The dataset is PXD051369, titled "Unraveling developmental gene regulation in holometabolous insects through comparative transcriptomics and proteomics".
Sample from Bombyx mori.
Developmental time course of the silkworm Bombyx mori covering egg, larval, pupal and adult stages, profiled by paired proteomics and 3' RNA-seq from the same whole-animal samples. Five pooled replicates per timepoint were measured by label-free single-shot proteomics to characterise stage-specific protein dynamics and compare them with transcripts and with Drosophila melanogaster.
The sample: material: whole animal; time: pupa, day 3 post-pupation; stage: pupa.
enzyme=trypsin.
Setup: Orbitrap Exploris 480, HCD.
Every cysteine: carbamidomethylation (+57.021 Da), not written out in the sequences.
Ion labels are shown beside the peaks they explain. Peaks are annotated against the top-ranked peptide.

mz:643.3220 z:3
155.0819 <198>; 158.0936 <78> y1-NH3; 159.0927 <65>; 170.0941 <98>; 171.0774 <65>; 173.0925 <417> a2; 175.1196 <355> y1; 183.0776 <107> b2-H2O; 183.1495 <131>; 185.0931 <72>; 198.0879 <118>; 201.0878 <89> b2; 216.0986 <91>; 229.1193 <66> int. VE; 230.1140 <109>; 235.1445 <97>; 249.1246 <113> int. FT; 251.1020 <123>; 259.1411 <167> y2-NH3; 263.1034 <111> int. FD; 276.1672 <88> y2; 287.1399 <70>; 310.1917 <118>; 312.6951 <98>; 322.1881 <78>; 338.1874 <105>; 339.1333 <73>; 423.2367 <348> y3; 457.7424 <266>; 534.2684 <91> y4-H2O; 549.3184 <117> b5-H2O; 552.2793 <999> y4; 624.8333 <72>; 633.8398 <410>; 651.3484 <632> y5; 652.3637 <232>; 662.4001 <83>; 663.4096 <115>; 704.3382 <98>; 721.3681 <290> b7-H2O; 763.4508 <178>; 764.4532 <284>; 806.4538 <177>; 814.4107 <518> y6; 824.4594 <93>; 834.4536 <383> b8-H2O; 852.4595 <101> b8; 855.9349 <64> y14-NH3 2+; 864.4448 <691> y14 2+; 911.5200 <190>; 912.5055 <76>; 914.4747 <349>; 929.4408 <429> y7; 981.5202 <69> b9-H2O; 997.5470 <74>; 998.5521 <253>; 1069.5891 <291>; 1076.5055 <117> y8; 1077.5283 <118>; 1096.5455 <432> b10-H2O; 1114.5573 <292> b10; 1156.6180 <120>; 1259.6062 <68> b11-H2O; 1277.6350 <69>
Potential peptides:
* EAPIRDGLFDYVEFTR	0.99
Mods: none
Elemental formula: C88H130N22O27
Mass error: -1.8 ppm
Intensity explained: 58%
Bonds covered: 9 of 15
Precursor neutral mass: 1926.944 Da